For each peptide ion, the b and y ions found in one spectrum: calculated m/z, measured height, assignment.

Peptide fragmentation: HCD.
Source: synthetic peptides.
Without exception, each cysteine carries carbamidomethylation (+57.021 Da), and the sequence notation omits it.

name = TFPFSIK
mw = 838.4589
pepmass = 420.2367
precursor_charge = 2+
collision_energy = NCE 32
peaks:
147.113:15 <y1>
249.123:13 <b2>
260.197:9 <y2>
296.179:26 <y5^2>
347.229:35 <y3>
494.297:21 <y4>
591.350:100 <y5>
738.419:2 <y6>
END

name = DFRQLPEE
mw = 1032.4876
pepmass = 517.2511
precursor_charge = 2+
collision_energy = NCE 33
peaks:
148.060:35 <y1>
263.103:1 <b2>
274.135:3 <b4^2>
277.103:6 <y2>
330.677:4 <b5^2>
374.156:58 <y3>
379.203:7 <b6^2>
419.204:14 <b3>
487.240:2 <y4>
547.262:41 <b4>
660.346:100 <b5>
771.400:11 <y6>
886.442:25 <b7>
END

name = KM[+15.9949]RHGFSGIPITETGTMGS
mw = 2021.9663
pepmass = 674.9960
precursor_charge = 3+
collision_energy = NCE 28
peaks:
106.050:29 <y1>
163.071:42 <y2>
294.112:36 <y3>
395.159:7 <y4>
459.224:14 <b8^2>
515.766:83 <b9^2>
564.293:17 <b10^2>
620.835:75 <b11^2>
671.358:46 <b12^2>
735.880:93 <b13^2>
786.404:27 <b14^2>
814.914:49 <b15^2>
865.438:100 <b16^2>
917.441:8 <b8>
930.958:29 <b17^2>
947.943:20 <y18^2>
959.469:19 <b18^2>
1030.525:32 <b9>
END

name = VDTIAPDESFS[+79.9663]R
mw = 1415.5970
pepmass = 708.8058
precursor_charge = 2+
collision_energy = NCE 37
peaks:
175.119:64 <y1>
215.103:80 <b2>
316.150:100 <b3>
917.340:28 <y7>
988.377:10 <y8>
END